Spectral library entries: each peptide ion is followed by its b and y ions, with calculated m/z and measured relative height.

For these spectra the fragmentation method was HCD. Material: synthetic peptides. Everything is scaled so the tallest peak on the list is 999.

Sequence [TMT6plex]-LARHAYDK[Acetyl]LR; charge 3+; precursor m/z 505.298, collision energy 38
175.119 ... 879 y1
285.700 ... 290 b3^2
288.203 ... 80 y2
343.254 ... 140 b1
354.229 ... 50 b4^2
389.748 ... 70 b5^2
404.222 ... 30 y6^2
414.291 ... 140 b2
458.309 ... 639 y3
471.280 ... 80 b6^2
472.751 ... 170 y7^2
528.793 ... 999 b7^2
570.393 ... 100 b3
573.336 ... 270 y4
613.846 ... 300 b8^2
670.388 ... 190 b9^2
736.399 ... 420 y5
807.436 ... 380 y6
944.495 ... 150 y7

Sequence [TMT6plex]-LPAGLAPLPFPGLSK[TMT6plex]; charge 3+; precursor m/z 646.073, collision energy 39
343.254 ... 250 b1
365.737 ... 569 y5^2
376.276 ... 190 y1
439.271 ... 50 y6^2
463.308 ... 420 y2
487.797 ... 40 y7^2
511.344 ... 50 b3
568.366 ... 310 b4
576.392 ... 160 y3
633.413 ... 370 y4
681.450 ... 490 b5
730.466 ... 999 y5
752.487 ... 959 b6
849.540 ... 70 b7
877.534 ... 130 y6
962.624 ... 310 b8
974.587 ... 260 y7
1206.745 ... 30 b10

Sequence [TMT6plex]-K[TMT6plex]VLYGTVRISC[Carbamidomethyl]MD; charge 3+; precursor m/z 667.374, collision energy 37
134.045 ... 100 y1
265.085 ... 150 y2
294.218 ... 739 b1^2
343.752 ... 999 b2^2
400.294 ... 999 b3^2
425.116 ... 70 y3
481.826 ... 310 b4^2
510.336 ... 270 b5^2
560.860 ... 579 b6^2
587.428 ... 120 b1
610.394 ... 480 b7^2
688.445 ... 60 b8^2
781.333 ... 50 y6
799.581 ... 60 b3
868.518 ... 70 b11^2
880.402 ... 50 y7
981.449 ... 30 y8
1038.471 ... 270 y9
1201.534 ... 330 y10
1314.618 ... 150 y11
1413.687 ... 110 y12

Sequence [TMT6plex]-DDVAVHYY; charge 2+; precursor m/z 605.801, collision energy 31
182.081 ... 10 y1
345.145 ... 70 y2
345.197 ... 10 b1
433.732 ... 430 b6^2
460.224 ... 70 b2
482.203 ... 90 y3
515.264 ... 80 b7^2
559.292 ... 80 b3
630.330 ... 440 b4
729.398 ... 999 b5
866.457 ... 70 b6